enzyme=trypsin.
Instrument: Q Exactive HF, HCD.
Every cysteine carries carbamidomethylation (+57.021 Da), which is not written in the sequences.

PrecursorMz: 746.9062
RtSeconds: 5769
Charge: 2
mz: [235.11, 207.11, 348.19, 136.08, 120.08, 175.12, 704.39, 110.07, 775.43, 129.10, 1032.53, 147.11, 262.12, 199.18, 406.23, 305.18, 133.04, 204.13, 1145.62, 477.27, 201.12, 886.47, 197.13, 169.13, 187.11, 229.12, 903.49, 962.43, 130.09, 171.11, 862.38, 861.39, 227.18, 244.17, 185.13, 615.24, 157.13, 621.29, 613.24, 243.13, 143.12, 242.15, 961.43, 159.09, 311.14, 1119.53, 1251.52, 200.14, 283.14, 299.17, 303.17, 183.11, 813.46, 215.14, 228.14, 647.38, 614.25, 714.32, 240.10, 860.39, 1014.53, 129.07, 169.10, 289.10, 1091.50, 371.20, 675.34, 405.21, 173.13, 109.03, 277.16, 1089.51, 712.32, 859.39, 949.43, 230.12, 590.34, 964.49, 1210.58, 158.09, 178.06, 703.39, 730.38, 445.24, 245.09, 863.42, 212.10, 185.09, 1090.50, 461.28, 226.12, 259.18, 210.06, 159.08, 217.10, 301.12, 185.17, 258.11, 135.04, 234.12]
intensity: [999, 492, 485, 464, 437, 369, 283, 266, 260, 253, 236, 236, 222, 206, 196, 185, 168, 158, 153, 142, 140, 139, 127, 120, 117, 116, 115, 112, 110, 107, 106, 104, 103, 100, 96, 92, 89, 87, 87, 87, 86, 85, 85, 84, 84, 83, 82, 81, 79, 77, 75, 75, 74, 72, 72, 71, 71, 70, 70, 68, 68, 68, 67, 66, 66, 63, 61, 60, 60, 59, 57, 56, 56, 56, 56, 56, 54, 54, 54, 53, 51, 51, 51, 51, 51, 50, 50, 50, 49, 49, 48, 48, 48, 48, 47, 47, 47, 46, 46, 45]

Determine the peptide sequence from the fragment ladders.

Converting the precursor at m/z 746.9062 (2+) to neutral mass gives 1491.798 Da.

y ions: C-terminus first, starting mass water plus a proton (19.018):
y1 147.11: +128.09 = K
y2 204.13: +57.02 = G
y3 305.18: +101.05 = T
y4 406.23: +101.05 = T
y5 477.27: +71.04 = A
y6 590.34: +113.07 = L/I
y7 647.38: +57.04 = G
y8 704.39: +57.01 = G
y9 775.43: +71.04 = A
y10 903.49: +128.06 = Q
y11 1032.53: +129.04 = E
y12 1145.62: +113.09 = L/I
Beyond the last y ion, up to the whole peptide (MH+): 347.19 = residues left unassigned

b ladder from the N-terminus, baseline proton = 1.007:
b2 235.11: +234.10 = a gap, perhaps A + Y, or F + S, or H + P
b3 348.19: +113.08 = L/I
b4 461.28: +113.09 = L/I

Together the steps give <gap 234.10>LLEQAGGLATTGK, with each open stretch written as its mass. L stands for leucine or isoleucine, which have the same mass.

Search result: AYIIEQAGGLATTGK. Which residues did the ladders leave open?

AY accounts for the 234.10 gap (calc. 234.100).
The peptide's calculated mass is 1491.793 Da.

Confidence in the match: 99%
Fragment annotation: 235.11 b2, 207.11 a2, 348.19 b3, 136.08 immonium Y, 704.39 y8, 775.43 y9, 129.10 y1-H2O, 1032.53 y11, 147.11 y1, 199.18 int(II-CO), 406.23 y4, 305.18 y3, 204.13 y2, 1145.62 y12, 477.27 y5, 886.47 y10-NH3, 187.11 y2-NH3, 903.49 y10, 130.09 y1-NH3, 171.11 int(GL), 227.18 int(II), 185.13 int(LA), 157.13 int(LA-CO), 143.12 int(GL-CO), 242.15 int(GLA), 299.17 int(AGGL), 228.14 int(GGL), 647.38 y7, 240.10 int(EQ-H2O), 1014.53 y11-H2O, 129.07 int(AG), 371.20 int(IEQ), 277.16 int(YI), 590.34 y6, 461.28 b4, 159.08 int(TG), 217.10 b2-H2O, 258.11 int(EQ)